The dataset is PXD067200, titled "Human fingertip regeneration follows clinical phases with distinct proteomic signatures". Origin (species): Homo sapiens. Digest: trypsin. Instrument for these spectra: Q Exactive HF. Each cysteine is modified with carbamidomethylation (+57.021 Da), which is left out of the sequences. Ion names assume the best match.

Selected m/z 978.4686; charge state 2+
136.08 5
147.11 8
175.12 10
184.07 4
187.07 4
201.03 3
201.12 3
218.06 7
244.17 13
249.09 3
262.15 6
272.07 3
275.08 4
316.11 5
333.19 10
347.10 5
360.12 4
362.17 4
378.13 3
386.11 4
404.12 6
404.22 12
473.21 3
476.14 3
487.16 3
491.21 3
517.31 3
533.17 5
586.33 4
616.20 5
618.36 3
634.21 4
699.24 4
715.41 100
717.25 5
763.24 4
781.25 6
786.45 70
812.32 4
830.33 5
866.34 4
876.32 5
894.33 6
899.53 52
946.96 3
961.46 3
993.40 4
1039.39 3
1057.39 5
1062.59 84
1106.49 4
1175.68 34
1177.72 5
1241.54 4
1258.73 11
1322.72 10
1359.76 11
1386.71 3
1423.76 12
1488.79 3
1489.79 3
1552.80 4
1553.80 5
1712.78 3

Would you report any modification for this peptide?
Yes. On the peptide: deamidation on Q5 and oxidation on M7.

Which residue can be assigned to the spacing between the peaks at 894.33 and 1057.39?
The match is tyrosine (Y): gap 163.06, residue mass 163.06.

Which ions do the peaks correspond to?
136.08	immonium Y
175.12	y1
187.07	internal GE
218.06	b2
249.09	internal TM[Oxidation]
262.15	y2
275.08	b3
316.11	internal GEQ[Deamidated]
333.19	y3
347.10	internal CGE
360.12	internal Q[Deamidated]TM[Oxidation]-H2O
362.17	internal TM[Oxidation]I
378.13	internal Q[Deamidated]TM[Oxidation]
386.11	b4-H2O
404.12	b4
404.22	y4
476.14	internal CGEQ[Deamidated]
491.21	internal Q[Deamidated]TM[Oxidation]I
517.31	y5
533.17	b5
616.20	b6-H2O
618.36	y6
634.21	b6
715.41	y7
717.25	b7-CH4SO
763.24	b7-H2O
781.25	b7
786.45	y8
830.33	b8-CH4SO
866.34	a8
876.32	b8-H2O
894.33	b8
899.53	y9
993.40	b9-CH4SO
1039.39	b9-H2O
1057.39	b9
1062.59	y10
1175.68	y11
1322.72	y12
1359.76	y13-CH4SO
1423.76	y13
1552.80	y14
1553.80	y14 isotope

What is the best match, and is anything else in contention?
GCGEQ[Deamidated]TM[Oxidation]IYLAPTLAASR
ID confidence: very high
Competing matches: none

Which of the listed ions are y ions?
y1, y2, y3, y4, y5, y6, y7, y8, y9, y10, y11, y12, y13 and y14.

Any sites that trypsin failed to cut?
None.